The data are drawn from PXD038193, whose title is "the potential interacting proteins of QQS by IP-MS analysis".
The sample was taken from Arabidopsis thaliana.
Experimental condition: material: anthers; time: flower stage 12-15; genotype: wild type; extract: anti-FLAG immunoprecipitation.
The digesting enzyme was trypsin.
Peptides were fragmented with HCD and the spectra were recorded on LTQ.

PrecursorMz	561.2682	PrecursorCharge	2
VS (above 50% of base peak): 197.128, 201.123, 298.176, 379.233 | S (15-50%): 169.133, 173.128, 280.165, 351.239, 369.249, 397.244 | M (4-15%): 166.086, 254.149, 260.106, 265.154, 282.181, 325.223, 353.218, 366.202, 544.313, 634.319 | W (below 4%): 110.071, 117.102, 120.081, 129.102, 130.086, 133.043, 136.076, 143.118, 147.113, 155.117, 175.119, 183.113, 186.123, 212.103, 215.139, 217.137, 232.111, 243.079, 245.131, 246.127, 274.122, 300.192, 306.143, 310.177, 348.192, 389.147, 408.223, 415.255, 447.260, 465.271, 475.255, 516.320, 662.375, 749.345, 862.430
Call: VC(+57.02)LDPENFK
Chance of being right: 0.90
Mods: carbamidomethylation on C2; Formula: C49H76N12O16S; Calculated mass: 1120.5223 Da; Precursor error: -0.4 ppm; Cleavages seen: 5 of 8; Observed mass: 1120.522 Da
Fragment assignments:
120.081 → Imm-F
129.102 → y1-H2O
130.086 → y1-NH3
133.043 → Imm-C(cam)
147.113 → y1
232.111 → a2
260.106 → b2
408.223 → y3
634.319 → y5
749.345 → y6
862.430 → y7